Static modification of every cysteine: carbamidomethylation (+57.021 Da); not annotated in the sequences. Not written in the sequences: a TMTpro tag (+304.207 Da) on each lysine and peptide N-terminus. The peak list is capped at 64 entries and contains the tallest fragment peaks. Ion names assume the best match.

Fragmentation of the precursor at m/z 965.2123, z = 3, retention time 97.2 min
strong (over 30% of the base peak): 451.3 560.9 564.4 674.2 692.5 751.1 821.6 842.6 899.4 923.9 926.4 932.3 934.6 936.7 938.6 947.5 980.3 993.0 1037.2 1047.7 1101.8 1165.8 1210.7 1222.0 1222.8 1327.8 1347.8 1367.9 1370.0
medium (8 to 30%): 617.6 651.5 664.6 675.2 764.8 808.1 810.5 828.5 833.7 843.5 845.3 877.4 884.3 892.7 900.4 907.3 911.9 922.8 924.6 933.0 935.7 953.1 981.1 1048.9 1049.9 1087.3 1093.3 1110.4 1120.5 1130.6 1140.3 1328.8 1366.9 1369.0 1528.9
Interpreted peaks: y1 451.3; y2 564.4; y3 692.5; y4 821.6; y5 934.6; y6 1047.7; y7 1210.7; y8 1347.8; b4 651.5; b6 877.4; b8 1120.5; b10++ 674.2; b13++ 842.6; b14++ 923.9; b15++ 980.3; b16++ 1037.2; b17++ 1101.8; b19++ 1222.0; b13-H2O++ 833.7; y17++ or b18++ 1165.8; y5 M+1 935.7; y6 M+1 1048.9
Peptide: TTGSPENEILTVHYLLEQIK
Probability: 99%
Formula: C118[13C]14H215N27[15N]4O40 | Theoretical neutral mass: 2892.6094 Da | Mass error: +2.0 ppm | Matched intensity: 45% | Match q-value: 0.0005 | From protein: Endoplasmic reticulum metallopeptidase 1 (ERMP1, Q7Z2K6) | Taxon: Homo sapiens

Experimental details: This one is from Homo sapiens. Recorded for this sample: material: retina (macular punch inferior to fovea); mixed in multiplex: post-mortem interval 12 h and 18 h, 7 donors; fraction: high pH fraction 30% acetonitrile. Proteolysis: trypsin. The instrument in this experiment was Orbitrap Eclipse; ions were fragmented by CID. Fragment tolerance: 0.5 m/z.